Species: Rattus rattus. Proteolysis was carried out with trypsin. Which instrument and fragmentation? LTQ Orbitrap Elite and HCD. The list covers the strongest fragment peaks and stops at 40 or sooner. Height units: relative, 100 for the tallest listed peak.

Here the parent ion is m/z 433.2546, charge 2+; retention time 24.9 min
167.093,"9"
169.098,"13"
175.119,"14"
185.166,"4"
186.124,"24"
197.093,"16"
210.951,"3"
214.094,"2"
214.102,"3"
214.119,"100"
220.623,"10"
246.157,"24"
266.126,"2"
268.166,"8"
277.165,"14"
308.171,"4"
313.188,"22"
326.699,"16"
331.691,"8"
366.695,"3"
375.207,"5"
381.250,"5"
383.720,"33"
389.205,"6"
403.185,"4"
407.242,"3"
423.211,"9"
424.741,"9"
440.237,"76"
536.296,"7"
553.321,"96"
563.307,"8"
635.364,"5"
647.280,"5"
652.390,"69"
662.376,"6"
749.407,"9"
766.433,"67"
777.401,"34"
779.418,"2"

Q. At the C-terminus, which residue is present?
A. The residue is arginine (R).

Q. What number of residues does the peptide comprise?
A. The peptide is 7 residues long.

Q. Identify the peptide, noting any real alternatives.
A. VNVIH[Carbamidomethyl]AR, probable, 90%

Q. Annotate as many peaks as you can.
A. y(1) at 175.12 | a(2) at 186.12 | b(2)-NH3 at 197.09 | b(2) at 214.12 | y(2) at 246.16 | internal H[Carbamidomethyl]A at 266.13 | y(4)^2+ at 277.17 | internal IH[Carbamidomethyl] at 308.17 | b(3) at 313.19 | y(5)^2+ at 326.70 | y(6)-NH3^2+ at 375.21 | y(6)^2+ at 383.72 | internal VIH[Carbamidomethyl] at 407.24 | y(3)-NH3 at 423.21 | prec-NH3^2+ at 424.74 | y(3) at 440.24 | y(4)-NH3 at 536.30 | y(4) at 553.32 | y(5)-NH3 at 635.36 | y(5) at 652.39 | y(6)-NH3 at 749.41 | y(6) at 766.43

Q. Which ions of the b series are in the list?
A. b2 and b3.

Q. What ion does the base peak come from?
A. m/z 214.119 is due to b(2), that is, the first 2 residues (VN), charge 1+.